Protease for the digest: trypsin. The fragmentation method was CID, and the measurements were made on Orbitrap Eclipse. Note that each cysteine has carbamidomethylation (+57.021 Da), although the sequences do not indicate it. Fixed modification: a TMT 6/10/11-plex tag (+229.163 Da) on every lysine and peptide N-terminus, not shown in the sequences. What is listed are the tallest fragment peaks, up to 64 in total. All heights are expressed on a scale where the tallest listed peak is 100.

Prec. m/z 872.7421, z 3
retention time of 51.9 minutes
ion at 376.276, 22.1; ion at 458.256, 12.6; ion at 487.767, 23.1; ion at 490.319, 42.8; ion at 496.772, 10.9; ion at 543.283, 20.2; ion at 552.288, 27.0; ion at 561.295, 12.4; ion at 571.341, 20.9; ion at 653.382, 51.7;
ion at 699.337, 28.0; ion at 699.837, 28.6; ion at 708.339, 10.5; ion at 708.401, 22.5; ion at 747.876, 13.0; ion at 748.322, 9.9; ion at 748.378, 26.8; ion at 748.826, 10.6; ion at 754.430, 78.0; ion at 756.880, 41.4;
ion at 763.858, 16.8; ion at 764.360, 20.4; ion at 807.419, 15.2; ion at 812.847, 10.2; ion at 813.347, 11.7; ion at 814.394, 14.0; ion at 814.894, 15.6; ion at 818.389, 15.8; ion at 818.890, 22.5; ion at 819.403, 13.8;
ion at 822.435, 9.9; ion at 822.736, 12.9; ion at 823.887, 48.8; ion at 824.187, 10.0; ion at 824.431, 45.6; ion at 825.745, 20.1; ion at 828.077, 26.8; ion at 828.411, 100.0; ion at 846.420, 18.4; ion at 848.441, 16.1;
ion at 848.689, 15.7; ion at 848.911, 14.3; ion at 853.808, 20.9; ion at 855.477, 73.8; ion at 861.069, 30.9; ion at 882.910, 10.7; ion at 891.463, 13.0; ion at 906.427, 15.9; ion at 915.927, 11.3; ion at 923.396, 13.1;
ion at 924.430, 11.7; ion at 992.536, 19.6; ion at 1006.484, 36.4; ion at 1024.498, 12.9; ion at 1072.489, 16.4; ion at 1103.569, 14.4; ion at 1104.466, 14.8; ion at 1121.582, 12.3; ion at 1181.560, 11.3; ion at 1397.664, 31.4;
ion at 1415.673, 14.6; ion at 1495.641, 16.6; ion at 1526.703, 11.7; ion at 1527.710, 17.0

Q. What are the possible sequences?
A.
1. NNIHNS[Phospho]DYLDEHTTYNK - almost certain

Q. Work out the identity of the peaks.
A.
* 754.430 = y4+
* 855.477 = y5+
* 653.382 = y3+
* 490.319 = y2+
* 756.880 = y10++
* 1006.484 = b7-H3PO4+
* 1397.664 = b10-H3PO4+
* 699.837 = b10-H3PO4++ isotope
* 699.337 = b10-H3PO4++
* 552.288 = y7-H2O++
* 487.767 = y6-H2O++
* 708.401 = b4+
* 376.276 = y1+
* 571.341 = b3+
* 764.360 = b11-H3PO4++ isotope
* 992.536 = y6+
* 1527.710 = b11-H3PO4+ isotope
* 763.858 = b11-H3PO4++
* 1495.641 = b10+
* 814.894 = y11++ isotope
* 1104.466 = b7+
* 1103.569 = y7-H2O+
* 848.911 = y12-H3PO4++
* 814.394 = y11++
* 747.876 = y10-H2O++
* 891.463 = b6-H3PO4+
* 458.256 = b2+
* 561.295 = y7++
* 1121.582 = y7+
* 1526.703 = b11-H3PO4+
* 813.347 = b11++ isotope
* 496.772 = y6++
* 882.910 = b13-H3PO4++
* 748.826 = b10++ isotope
* 812.847 = b11++
* 748.322 = b10++
* 822.435 = b5+

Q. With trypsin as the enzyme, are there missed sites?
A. Count: 0.

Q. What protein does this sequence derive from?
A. Uncharacterized protein (PF3D7_1117900, Q8III9), residues 952 to 968.